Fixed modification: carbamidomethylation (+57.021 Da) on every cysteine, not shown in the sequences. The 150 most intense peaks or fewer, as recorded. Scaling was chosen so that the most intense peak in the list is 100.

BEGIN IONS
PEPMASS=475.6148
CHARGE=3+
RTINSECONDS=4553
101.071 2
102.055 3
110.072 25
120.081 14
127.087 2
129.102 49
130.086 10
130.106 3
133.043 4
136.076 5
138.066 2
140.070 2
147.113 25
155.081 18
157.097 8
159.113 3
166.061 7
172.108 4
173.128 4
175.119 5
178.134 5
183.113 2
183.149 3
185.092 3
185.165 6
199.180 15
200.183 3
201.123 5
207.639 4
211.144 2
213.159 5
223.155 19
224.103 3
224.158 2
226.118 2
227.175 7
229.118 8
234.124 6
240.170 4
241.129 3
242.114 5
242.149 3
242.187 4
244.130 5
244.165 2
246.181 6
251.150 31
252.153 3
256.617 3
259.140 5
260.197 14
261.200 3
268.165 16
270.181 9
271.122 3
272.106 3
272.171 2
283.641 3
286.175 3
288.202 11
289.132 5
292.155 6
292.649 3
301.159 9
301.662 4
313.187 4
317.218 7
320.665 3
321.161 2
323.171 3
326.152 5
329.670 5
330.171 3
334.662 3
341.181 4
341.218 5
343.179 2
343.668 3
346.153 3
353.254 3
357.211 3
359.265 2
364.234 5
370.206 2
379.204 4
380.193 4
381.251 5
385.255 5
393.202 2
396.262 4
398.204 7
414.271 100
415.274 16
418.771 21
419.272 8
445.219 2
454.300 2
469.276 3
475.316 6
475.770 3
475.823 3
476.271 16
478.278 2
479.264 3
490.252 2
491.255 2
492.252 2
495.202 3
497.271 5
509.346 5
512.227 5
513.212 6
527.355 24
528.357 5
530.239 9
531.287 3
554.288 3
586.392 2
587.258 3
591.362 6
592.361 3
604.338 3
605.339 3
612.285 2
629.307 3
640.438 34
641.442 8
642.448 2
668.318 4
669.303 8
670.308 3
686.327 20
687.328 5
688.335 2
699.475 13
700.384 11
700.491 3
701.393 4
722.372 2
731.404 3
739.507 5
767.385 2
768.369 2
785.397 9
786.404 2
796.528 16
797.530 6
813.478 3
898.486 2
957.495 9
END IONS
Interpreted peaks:
y1-H2O+: 129.102
y1-NH3+: 130.086
y1-H2O+ isotope: 130.106
a1+: 133.043
y1+: 147.113
y3++: 159.113
y4++: 207.639
int. PGS-H2O: 224.103
int. GSV-H2O: 226.118
int. PGS: 242.114
y2-H2O+: 242.187
int. GSV: 244.130
b5-H2O++: 256.617
y2+: 260.197
y2+ isotope: 261.200
int. LPG: 268.165
int. GVL: 270.181
b2-H2O+: 271.122
b2-NH3+: 272.106
b2+: 289.132
y3+: 317.218
b7-H2O++: 334.662
int. PGSV: 341.181
b7++: 343.668
int. KPGS: 370.206
int. LLPG: 381.251
b8++: 393.202
y4-H2O+: 396.262
int. PGSVG: 398.204
y4+: 414.271
y4+ isotope: 415.274
int. PGSVGV: 497.271
b5-H2O+: 512.227
b5-NH3+: 513.212
y5+: 527.355
y5+ isotope: 528.357
b5+: 530.239
b6-NH3+: 612.285
b6+: 629.307
y6+: 640.438
y6+ isotope: 641.442
y6+ 2nd isotope: 642.448
b7-H2O+: 668.318
b7-NH3+: 669.303
b7-NH3+ isotope: 670.308
b7+: 686.327
b7+ isotope: 687.328
b7+ 2nd isotope: 688.335
y7+: 739.507
b8-H2O+: 767.385
b8-NH3+: 768.369
b8+: 785.397
b8+ isotope: 786.404
y8+: 796.528
y8+ isotope: 797.530
b9+: 898.486
Best match: CKPGSVGVLLPGLK
Confidence in the match: very strong, 99%
Alternative assignments: none found
Elemental formula: C64H113N17O17S | Mass error: +0.3 ppm | Explained intensity: 50% | Cleavages seen: 10 of 13 | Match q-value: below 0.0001 | From protein: Luciferin 4-monooxygenase (NEMVEDRAFT_v1g234286, A7RP51) | Protein's organism: Nematostella vectensis | Neutral mass: 1423.823 Da | Stretches of unproven order: C1-K2, P3-S5

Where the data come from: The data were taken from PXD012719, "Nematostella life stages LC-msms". Origin (species): Nematostella vectensis. Protease for the digest: trypsin. The measurements used Q Exactive as the mass spectrometer and HCD for fragmentation.